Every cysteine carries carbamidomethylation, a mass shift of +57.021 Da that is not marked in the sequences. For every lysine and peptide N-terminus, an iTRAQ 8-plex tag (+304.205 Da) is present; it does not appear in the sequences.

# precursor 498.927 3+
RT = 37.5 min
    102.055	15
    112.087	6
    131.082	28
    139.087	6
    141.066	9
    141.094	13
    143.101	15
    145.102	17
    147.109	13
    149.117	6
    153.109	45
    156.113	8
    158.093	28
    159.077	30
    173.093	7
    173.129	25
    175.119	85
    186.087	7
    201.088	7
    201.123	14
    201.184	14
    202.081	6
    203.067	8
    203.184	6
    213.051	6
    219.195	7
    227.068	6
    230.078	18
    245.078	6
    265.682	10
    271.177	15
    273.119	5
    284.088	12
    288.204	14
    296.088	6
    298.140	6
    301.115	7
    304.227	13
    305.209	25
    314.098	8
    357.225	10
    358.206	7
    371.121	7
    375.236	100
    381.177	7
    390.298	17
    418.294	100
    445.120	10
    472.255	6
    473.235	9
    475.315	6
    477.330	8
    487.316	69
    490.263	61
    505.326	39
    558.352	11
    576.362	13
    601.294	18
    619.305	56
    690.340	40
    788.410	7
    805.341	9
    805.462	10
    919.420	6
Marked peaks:
- y3, 375.236
- b1, 418.294
- y1, 175.119
- b2-H2O, 487.316
- y4, 490.263
- y5, 619.305
- y6, 690.340
- b2, 505.326
- internal-SA, 159.077
- internal-SA-CO, 131.082
- y1-NH3, 158.093
- internal-SL-CO, 173.129
- cleaved tag, 305.209
- internal-ND, 230.078
- y5-H2O, 601.294
- a1, 390.298
- y2-NH3, 271.177
- E immonium, 102.055
- y2, 288.204
- internal-SL, 201.123
- b3, 576.362
- b3-H2O, 558.352
- y3-H2O, 357.225
- internal-SA-H2O, 141.066
- y4-NH3, 473.235
- a2, 477.330
- internal-DS, 203.067
- internal-AN, 186.087
- internal-AE, 201.088
- internal-AND, 301.115
- y3-NH3, 358.206
- b5-NH3, 788.410
- internal-AE-CO, 173.093
- internal-ED, 245.078
- internal-ND-CO, 202.081
- y4-H2O, 472.255
- R-NH3 immonium, 112.087
- internal-ED-H2O, 227.068
- y8, 919.420
- internal-SAN, 273.119
Candidate: LSANDAEDSLR [99%]
Chemical formula: C54[13C]7H103N18[15N]O24; Monoisotopic mass: 1493.7629 Da; Bonds covered: 9 of 10; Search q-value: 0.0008; Source protein: GPI inositol-deacylase (Pgap1, Q765A7); Position in protein: 804-814; Measured neutral mass: 1493.759 Da

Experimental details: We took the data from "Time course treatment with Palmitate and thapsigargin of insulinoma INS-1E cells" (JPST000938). Sample from Rattus rattus. The sample: material: INS-1E insulinoma cells; strain: INS-1E. Cleaved with trypsin. Fragmentation: HCD; instrument: LTQ Orbitrap Velos.